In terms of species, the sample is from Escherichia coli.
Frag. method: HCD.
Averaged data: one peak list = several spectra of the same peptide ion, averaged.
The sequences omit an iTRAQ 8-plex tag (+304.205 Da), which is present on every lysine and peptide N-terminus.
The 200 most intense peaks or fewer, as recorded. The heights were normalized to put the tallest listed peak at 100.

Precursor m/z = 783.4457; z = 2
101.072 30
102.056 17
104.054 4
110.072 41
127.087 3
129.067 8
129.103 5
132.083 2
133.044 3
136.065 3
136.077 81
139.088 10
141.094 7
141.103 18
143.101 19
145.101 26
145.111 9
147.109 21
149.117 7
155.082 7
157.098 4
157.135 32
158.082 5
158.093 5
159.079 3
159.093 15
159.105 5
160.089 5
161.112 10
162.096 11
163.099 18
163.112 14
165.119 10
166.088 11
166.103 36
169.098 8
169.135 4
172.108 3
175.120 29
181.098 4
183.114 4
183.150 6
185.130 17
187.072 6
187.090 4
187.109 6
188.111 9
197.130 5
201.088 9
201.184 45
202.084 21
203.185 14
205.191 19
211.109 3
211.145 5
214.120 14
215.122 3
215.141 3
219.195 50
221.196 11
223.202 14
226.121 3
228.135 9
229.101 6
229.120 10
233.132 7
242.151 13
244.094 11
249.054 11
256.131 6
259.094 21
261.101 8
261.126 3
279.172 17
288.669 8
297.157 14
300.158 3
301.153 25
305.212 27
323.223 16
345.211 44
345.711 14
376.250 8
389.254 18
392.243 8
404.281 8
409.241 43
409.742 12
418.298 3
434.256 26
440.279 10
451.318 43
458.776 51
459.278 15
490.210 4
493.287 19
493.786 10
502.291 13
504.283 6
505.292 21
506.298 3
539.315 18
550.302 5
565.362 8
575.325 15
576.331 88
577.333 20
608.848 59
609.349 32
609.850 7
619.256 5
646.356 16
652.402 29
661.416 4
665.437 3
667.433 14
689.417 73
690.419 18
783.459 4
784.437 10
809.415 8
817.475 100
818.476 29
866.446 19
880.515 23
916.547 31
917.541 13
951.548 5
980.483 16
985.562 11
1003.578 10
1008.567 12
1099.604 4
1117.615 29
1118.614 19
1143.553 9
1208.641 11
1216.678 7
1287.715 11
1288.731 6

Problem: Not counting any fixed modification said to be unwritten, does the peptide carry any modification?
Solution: Modifications to report: none.

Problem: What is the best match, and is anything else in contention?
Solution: EAAIQVSNVAIF
P(correct): 99%

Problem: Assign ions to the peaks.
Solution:
* 101.072 = imm. Q
* 102.056 = imm. E
* 166.088 = y1
* 279.172 = y2
* 301.153 = internal VSN
* 305.212 = tag ion
* 434.256 = b1
* 505.292 = b2
* 506.298 = b2 isotope
* 576.331 = b3
* 577.333 = b3 isotope
* 661.416 = a4
* 689.417 = b4
* 690.419 = b4 isotope
* 783.459 = precursor^2
* 817.475 = b5
* 818.476 = b5 isotope
* 916.547 = b6
* 917.541 = b6 isotope
* 985.562 = b7-H2O
* 1003.578 = b7
* 1099.604 = b8-H2O
* 1117.615 = b8
* 1118.614 = b8 isotope
* 1216.678 = b9
* 1287.715 = b10
* 1288.731 = b10 isotope

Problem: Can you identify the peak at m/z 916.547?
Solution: That peak, m/z 916.547, is b6: the first 6 residues (EAAIQV), charge 1+.